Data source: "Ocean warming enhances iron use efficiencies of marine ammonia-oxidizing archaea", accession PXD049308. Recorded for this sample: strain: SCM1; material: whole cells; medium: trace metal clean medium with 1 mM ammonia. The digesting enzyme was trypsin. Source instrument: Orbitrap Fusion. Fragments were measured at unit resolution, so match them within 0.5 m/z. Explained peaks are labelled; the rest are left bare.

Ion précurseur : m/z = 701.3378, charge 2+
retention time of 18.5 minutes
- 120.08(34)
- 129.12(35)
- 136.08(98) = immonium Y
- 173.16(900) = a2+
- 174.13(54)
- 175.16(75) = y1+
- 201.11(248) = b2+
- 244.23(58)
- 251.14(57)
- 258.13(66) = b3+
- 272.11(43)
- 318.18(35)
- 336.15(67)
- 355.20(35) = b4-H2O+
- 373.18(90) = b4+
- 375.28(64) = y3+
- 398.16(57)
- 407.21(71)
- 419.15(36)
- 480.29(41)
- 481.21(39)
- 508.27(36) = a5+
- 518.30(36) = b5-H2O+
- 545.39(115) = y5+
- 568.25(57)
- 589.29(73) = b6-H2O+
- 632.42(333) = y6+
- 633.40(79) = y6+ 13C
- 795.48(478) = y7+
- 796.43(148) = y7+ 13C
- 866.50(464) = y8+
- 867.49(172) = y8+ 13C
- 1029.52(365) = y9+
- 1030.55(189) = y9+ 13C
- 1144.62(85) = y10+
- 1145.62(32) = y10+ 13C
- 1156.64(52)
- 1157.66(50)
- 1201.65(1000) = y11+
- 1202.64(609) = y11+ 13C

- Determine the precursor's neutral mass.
  In daltons, 1400.661, from (m/z − 1.00728) × 2.

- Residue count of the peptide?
  A total of 13 residues.

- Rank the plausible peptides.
  TVGDYAYSGIAER
Certainty: confident

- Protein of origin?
  DEAD/DEAH box helicase domain protein (Nmar_0944, A9A2C9), residues 141 to 153.

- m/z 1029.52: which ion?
  Ion y9+ is the peak at m/z 1029.52: the last 9 residues (YAYSGIAER), charge 1+.